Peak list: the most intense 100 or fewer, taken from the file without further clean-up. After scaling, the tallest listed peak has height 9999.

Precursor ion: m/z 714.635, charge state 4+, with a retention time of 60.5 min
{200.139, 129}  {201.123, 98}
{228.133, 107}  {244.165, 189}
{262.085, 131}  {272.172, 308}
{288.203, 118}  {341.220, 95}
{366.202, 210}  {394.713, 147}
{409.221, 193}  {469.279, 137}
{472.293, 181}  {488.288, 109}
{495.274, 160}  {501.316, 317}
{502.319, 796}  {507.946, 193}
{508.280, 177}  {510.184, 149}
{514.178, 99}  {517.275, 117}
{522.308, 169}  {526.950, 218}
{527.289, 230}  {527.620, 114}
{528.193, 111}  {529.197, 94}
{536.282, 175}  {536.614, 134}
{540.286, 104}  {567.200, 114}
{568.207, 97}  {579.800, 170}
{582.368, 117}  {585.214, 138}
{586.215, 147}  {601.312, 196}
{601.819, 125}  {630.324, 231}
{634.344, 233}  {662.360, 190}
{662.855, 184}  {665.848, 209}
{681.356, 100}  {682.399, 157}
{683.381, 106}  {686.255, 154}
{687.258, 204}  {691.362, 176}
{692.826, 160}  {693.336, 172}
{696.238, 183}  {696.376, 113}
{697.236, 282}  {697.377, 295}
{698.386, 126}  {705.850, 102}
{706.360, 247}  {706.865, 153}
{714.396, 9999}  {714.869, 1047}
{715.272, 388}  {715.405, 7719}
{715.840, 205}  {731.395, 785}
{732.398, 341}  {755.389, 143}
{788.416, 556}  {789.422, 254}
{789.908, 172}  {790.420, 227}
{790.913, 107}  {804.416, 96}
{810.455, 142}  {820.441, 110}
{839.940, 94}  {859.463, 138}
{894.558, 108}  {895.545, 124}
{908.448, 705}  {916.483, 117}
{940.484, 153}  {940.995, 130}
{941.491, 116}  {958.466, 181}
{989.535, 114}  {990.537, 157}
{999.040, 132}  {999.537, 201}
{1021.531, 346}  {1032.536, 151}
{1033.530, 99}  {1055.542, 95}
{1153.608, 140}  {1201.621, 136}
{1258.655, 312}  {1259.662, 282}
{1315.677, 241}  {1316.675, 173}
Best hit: unidentified
Precursor neutral mass: 2854.511 Da

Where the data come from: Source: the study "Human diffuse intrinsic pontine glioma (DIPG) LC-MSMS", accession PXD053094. The sample under study is from Homo sapiens. Recorded for this sample: material: anti-Flag immunoprecipitate from whole-cell lysate; extract: Flag affinity pull-down, SDS-PAGE gel bands. Cleavage enzyme: trypsin. For these measurements the instrument was Q Exactive HF and fragmentation was done by HCD.